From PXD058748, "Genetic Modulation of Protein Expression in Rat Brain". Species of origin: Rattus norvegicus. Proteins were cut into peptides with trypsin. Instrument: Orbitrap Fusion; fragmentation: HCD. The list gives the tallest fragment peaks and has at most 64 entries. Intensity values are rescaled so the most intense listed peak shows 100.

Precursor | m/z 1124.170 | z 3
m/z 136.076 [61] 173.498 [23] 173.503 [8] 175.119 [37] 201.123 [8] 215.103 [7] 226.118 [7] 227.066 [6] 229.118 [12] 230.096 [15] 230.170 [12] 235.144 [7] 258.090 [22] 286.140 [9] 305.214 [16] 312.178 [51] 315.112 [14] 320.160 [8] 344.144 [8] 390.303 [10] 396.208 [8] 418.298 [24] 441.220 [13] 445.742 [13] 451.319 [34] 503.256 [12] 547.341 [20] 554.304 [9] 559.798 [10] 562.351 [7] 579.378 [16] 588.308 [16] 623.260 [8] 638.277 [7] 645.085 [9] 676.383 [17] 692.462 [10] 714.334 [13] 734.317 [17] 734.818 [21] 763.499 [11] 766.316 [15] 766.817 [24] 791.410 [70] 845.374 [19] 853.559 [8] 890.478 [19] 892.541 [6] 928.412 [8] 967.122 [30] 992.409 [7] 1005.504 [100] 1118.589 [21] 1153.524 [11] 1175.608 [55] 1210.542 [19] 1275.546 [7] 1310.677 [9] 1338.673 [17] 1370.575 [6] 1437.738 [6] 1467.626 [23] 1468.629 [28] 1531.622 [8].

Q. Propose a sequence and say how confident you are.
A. (tmtpro)-LEEDVDLGYVEDGTPC(cam)GPQM(ox)MC(cam)LEHR
Confidence: 0.95
Alternative assignments: none found

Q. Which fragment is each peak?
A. 136.076 = imm Y, 175.119 = y1, 201.123 = internal DL-CO, 215.103 = internal DV, 226.118 = internal PQ, 229.118 = internal DL, 230.096 = internal PC(cam)-CO, 258.090 = internal PC(cam), 286.140 = internal DLG, 305.214 = tag ion, 312.178 = y2, 315.112 = internal PC(cam)G, 320.160 = internal GYV, 344.144 = internal EDV, 390.303 = a1, 418.298 = b1, 441.220 = y3, 547.341 = b2, 554.304 = y4, 676.383 = b3, 714.334 = y5, 734.317 = y12-CH4SO++, 734.818 = y12-CH4SO++ M+1, 766.316 = y12++, 766.817 = y12++ M+1, 791.410 = b4, 845.374 = y6, 890.478 = b5, 928.412 = y7-CH4SO, 992.409 = y7, 1005.504 = b6, 1118.589 = b7, 1153.524 = y9-CH4SO, 1175.608 = b8, 1210.542 = y10-CH4SO, 1310.677 = a9, 1338.673 = b9, 1370.575 = y11-CH4SO, 1437.738 = b10, 1467.626 = y12-CH4SO, 1468.629 = y12-CH4SO M+1, 1531.622 = y12

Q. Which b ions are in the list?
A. b1, b2, b3, b4, b5, b6, b7, b8, b9 and b10.

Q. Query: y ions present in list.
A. y1, y2, y3, y4, y5, y6, y7 and y12.

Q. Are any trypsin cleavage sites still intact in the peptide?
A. The peptide contains none.